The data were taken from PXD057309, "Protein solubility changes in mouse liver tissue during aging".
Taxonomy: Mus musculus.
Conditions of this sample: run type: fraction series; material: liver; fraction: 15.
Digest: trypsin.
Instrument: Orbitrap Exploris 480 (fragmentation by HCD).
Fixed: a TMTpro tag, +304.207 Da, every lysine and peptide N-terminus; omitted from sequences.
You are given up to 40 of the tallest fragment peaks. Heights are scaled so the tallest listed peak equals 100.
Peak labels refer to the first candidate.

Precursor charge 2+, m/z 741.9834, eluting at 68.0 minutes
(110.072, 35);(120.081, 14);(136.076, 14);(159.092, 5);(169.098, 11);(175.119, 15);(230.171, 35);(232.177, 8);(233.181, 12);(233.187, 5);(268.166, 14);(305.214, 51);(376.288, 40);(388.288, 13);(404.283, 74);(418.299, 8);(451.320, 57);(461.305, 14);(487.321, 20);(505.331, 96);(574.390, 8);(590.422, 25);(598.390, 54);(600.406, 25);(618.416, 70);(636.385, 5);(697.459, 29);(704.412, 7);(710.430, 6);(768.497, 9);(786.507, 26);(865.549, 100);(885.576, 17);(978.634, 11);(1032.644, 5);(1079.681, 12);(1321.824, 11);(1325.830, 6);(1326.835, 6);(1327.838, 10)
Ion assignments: Imm-F (120.081); whole tag (305.214); a1 (376.288); b1 (404.283); y1 (451.320); b2-18 (487.321); b2 (505.331); a3 (590.422); b3-18 (600.406); b3 (618.416); b4-18 (697.459); y4 (768.497); y5 (865.549); y6 (978.634); b7 (1032.644); y7 (1079.681)
Match: VTIPFGIK
Assignment confidence: 99%
Modifications: only the fixed ones
Elemental formula: C59[13C]14H121N11[15N]4O16
Calculated mass: 1481.9467 Da
Share of listed intensity explained: 65%
Bonds covered: 5 of 7
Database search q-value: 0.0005
From protein: Tip-associated protein (Nxf3, Q4ZGD9)
Residues: 105-112